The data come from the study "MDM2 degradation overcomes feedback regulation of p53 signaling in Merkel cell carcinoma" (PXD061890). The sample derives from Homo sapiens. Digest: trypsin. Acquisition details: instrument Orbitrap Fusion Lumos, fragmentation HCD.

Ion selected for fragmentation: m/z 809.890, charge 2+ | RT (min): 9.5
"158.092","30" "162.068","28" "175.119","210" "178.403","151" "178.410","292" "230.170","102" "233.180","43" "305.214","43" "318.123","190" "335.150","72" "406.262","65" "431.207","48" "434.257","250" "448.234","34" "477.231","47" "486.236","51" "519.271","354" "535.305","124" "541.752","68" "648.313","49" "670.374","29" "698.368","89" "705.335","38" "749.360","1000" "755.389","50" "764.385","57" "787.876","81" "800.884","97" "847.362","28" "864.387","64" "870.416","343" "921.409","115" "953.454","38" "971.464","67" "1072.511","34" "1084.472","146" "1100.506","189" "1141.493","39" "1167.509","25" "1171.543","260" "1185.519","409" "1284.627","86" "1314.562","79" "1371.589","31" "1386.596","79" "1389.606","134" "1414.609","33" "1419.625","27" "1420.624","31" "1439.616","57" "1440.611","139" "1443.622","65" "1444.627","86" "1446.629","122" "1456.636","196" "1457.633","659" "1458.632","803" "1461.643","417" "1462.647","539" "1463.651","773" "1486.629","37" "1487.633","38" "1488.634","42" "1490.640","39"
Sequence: [TMTpro]-ETYGDTEAIC[Carbamidomethyl]R (confidence 99%)
Molecular formula: C61[13C]7H108N16[15N]2O25S
Explained intensity: 46%
Cleavages seen: 10 of 10
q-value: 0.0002
Source protein: Plasma membrane calcium-transporting ATPase 2 (ATP2B2, Q01814)
Position in protein: 48-58
Taxon: Homo sapiens
Precursor neutral mass: 1617.765 Da
Ion assignments: 175.12 -> y1; 335.15 -> y2; 448.23 -> y3; 519.27 -> y4; 648.31 -> y5; 749.36 -> y6; 864.39 -> y7; 921.41 -> y8; 1084.47 -> y9; 1185.52 -> y10; 434.26 -> b1; 535.31 -> b2; 698.37 -> b3; 755.39 -> b4; 870.42 -> b5; 971.46 -> b6; 1100.51 -> b7; 1171.54 -> b8; 1284.63 -> b9; 158.09 -> y1-NH3; 318.12 -> y2-NH3; 431.21 -> y3-NH3; 847.36 -> y7-NH3; 1167.51 -> y10-H2O; 953.45 -> b6-H2O; 406.26 -> a1; 670.37 -> a3; 1072.51 -> a7; 800.88 -> p-H2O++; 305.21 -> cleaved tag